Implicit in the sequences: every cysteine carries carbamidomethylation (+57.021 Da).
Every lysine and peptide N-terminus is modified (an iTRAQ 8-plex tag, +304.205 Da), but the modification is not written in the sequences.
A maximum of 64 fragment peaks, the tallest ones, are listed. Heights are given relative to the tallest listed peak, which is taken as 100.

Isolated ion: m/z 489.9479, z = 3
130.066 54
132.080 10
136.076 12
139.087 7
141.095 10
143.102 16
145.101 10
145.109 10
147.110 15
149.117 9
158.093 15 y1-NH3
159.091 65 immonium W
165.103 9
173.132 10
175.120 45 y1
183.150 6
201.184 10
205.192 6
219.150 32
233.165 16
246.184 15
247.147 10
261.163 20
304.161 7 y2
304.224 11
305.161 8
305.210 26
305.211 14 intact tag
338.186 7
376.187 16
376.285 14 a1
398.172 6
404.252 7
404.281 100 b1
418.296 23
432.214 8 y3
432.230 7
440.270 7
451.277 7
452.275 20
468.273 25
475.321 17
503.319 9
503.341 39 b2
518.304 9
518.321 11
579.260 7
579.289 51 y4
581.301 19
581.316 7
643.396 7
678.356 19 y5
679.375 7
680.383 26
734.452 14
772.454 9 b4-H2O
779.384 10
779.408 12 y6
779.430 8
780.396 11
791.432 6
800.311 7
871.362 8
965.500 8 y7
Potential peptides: {"VVWTVFQER": "90%"}
Mods: only the fixed ones
Calculated monoisotopic mass: 1466.8189 Da
Error: +2.1 ppm
Intensity explained: 39%
Backbone bonds with an ion: 8 of 8
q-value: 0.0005
Organism: Felis catus
Order not fixed by the main ion series: none

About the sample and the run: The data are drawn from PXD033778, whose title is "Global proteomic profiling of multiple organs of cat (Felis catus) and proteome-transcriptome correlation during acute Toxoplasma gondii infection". Organism: Felis catus. Experimental condition: time: 7 days post-infection. For digestion, trypsin was used. Tandem mass spectra were obtained on TripleTOF 5600.